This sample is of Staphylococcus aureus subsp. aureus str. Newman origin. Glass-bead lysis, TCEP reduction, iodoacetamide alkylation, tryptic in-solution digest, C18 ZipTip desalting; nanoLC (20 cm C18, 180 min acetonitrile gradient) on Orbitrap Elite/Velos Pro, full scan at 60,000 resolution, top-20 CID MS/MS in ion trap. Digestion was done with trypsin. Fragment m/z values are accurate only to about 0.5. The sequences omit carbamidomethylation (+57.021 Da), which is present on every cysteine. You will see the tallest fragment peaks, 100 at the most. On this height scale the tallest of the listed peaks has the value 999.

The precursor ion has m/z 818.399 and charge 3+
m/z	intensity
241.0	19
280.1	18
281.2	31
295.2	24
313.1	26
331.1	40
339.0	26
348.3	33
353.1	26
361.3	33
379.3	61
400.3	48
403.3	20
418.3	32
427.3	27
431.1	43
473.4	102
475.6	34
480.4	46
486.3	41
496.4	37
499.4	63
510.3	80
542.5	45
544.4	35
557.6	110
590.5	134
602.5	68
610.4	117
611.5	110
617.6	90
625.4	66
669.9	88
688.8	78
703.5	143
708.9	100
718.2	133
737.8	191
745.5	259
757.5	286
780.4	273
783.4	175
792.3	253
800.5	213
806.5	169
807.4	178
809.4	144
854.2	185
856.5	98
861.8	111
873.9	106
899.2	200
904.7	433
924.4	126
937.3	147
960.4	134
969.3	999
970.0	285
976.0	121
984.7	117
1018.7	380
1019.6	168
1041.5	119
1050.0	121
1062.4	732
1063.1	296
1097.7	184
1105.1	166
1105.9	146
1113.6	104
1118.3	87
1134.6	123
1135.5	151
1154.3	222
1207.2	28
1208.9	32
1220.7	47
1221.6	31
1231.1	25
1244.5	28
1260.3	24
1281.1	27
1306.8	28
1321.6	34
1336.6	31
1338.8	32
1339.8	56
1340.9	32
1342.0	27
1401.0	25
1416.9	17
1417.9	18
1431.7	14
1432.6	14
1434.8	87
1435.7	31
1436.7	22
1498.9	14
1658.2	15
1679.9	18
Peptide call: DSQSVETAMRDVDYVFHAAALK 99%
Mods: none; Elemental formula: C106H165N29O36S; Calculated monoisotopic mass: 2452.1693 Da; Backbone bonds with an ion: 14 of 21; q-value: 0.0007; Organism: Staphylococcus aureus; Residues the ladder does not order: S2-S4, A8-D11
Assigned peaks: {"y7^2+": 379.3, "b4-18": 400.3, "b4": 418.3, "y5": 473.4, "b5-18": 499.4, "y9^2+": 510.3, "y6": 610.4, "y11^2+": 617.6, "b13^2+": 718.2, "y7": 757.5, "y21^3+": 780.4, "b8-18": 800.5, "y15^2+": 854.2, "y8": 856.5, "y16^2+": 904.7, "y17^2+": 969.3, "y18^2+": 1018.7, "y19^2+ or b19^2+": 1062.4, "b20^2+": 1097.7, "y10": 1134.6, "b21^2+": 1154.3, "b11": 1220.7, "b11 M+1": 1221.6, "b13": 1434.8, "b13 M+1": 1435.7}